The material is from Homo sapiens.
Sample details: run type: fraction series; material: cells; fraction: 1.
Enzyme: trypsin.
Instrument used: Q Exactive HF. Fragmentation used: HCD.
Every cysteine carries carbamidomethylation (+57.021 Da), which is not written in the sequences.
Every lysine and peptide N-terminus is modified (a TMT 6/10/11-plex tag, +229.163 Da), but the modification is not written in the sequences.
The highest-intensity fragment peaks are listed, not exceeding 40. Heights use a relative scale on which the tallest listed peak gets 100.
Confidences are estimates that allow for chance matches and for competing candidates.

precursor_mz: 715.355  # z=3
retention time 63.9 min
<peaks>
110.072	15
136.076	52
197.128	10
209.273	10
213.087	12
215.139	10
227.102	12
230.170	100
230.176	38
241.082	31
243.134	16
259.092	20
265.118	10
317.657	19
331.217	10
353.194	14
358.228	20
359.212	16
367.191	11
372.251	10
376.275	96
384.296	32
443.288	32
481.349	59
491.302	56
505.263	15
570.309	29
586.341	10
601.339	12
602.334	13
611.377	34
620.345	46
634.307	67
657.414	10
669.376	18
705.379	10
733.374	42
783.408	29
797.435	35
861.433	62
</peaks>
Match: QM[Oxidation]EVQLEEEYEDK - 99%
Formula: C86[13C]8H148N18[15N]2O34S
Calculated monoisotopic mass: 2143.0397 Da
Explained intensity: 67%
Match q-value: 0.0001
Residues whose order the peaks leave open: L6-E9
Assignments: 136.076 [Y immonium]; 215.139 [internal-LE-CO]; 230.170 [tag ion]; 241.082 [internal-EE-H2O]; 243.134 [internal-LE]; 259.092 [internal-EE]; 358.228 [b1]; 376.275 [y1]; 491.302 [y2]; 505.263 [b2]; 570.309 [b3-CH4SO]; 602.334 [y3-H2O]; 620.345 [y3]; 634.307 [b3]; 669.376 [b4-CH4SO]; 705.379 [a4]; 733.374 [b4]; 783.408 [y4]; 797.435 [b5-CH4SO]; 861.433 [b5]